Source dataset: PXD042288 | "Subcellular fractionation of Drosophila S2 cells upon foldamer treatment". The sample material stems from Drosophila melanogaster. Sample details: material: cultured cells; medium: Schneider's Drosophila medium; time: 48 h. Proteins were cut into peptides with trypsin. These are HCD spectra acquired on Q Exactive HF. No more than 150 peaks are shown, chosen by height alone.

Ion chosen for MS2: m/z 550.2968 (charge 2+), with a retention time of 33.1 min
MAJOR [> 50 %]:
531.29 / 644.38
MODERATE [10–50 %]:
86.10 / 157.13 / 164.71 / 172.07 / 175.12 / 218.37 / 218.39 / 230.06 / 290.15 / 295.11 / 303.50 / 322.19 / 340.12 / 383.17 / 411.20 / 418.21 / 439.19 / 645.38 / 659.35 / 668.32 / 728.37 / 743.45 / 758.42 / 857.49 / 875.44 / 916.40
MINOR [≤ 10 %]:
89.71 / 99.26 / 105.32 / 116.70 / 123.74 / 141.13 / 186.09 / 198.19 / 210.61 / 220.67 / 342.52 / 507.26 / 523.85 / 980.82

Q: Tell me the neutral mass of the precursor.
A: Neutral mass: 1098.579 Da; formula: (m/z − 1.00728) × 2.

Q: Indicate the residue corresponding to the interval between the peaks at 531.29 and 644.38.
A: The peaks are 113.09 apart, matching leucine or isoleucine (L/I) with residue mass 113.08.

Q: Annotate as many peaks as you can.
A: 175.12: y1; 290.15: y2; 418.21: y3; 531.29: y4; 644.38: y5; 743.45: y6; 857.49: y7; 172.07: b2; 340.12: b4-NH3; 439.19: b5-NH3; 186.09: int. NA; 86.10: imm L/I; 645.38: y5 M+1

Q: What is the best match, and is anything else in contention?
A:
- GNANVILQDR (confidence 99%)

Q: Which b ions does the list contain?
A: b2.